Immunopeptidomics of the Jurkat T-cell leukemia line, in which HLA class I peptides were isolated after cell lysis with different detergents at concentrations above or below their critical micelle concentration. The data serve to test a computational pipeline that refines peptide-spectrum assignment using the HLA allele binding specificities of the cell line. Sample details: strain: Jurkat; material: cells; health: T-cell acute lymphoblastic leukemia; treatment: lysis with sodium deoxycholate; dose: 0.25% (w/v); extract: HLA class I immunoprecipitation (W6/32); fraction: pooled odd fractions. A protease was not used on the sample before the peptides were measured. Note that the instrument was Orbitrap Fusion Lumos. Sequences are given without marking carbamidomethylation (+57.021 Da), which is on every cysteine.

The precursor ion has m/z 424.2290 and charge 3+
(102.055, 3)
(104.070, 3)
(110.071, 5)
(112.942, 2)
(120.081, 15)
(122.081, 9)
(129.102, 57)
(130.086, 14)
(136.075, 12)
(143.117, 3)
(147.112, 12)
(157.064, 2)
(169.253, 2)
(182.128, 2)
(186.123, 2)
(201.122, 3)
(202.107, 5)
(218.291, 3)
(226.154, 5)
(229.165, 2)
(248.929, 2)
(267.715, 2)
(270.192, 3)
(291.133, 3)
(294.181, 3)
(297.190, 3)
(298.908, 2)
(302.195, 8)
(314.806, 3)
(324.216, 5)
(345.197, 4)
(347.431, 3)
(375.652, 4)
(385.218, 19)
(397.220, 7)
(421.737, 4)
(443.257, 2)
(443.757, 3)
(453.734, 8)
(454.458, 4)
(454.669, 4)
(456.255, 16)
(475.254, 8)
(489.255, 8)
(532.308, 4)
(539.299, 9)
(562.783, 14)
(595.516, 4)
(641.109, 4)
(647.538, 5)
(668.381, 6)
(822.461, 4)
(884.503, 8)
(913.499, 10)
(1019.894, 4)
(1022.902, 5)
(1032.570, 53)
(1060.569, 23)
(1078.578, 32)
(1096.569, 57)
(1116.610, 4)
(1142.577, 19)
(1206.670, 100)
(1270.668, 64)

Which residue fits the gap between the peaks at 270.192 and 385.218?
With a residue mass of 115.027, aspartate (D) matches the gap of 115.026.

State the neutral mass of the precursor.
1269.665 Da; that is (m/z − 1.00728) times 3.

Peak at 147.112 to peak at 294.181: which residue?
Spacing 147.069 -> phenylalanine (F), residue mass 147.068.

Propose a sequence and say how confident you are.
1. RLDAM[Oxidation]FRAFK - 0.99

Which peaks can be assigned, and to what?
y1 (147.112), y2 (294.181), y5 (668.381), b2 (270.192), b3 (385.218), b4 (456.255), b7(2+) (453.734), b8(2+) (489.255), b9(2+) (562.783), y1-H2O (129.102), y1-NH3 (130.086), y7-CH4SO (822.461), b8-CH4SO (913.499), b9-CH4SO (1060.569), parent (1270.668), imm(F) (120.081)

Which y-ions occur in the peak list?
y1, y2 and y5.

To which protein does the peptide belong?
Calpain small subunit 1 (CAPNS1, P04632), residues 235 to 244; number of other genes with the same peptide: 1.

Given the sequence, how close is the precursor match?
By calculation the m/z is 424.2290, which means an error of 0.0 ppm.